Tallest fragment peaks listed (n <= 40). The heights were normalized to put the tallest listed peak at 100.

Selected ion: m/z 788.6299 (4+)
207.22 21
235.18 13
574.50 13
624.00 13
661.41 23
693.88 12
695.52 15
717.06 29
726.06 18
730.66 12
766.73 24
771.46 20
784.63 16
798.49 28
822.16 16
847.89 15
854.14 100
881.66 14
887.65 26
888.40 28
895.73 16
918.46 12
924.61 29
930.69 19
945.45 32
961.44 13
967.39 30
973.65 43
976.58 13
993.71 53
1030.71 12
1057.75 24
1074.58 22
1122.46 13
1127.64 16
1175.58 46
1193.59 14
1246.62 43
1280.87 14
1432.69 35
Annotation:
a2: 207.22
b2: 235.18
y10 2+: 624.00
y5: 661.41
y11 2+: 717.06
y6: 798.49
y21 3+: 854.14
y22 3+: 887.65
y14 2+: 895.73
y7: 945.45
y16 2+: 993.71
b18-H2O 2+: 1030.71
y17 2+: 1057.75
y8: 1074.58
y9: 1175.58
y10: 1246.62
y11: 1432.69
Leading candidate: AYEQTPYGKKPVEEVWATEFHEELDR
Estimated confidence: very high, 99%
Competing matches: nothing close
PTMs: none | Monoisotopic mass: 3150.4934 Da | Explained intensity: 56% | Bonds covered: 13 of 25 | Measured neutral mass: 3150.490 Da | Residues whose order the peaks leave open: A1-Y2, E3-Q4, P6-K9, P11-V12, E13-V15, E22-R26

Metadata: enzyme=trypsin. The spectra were recorded on Orbitrap Fusion Lumos. MS2 resolution: low (0.5 m/z tolerance).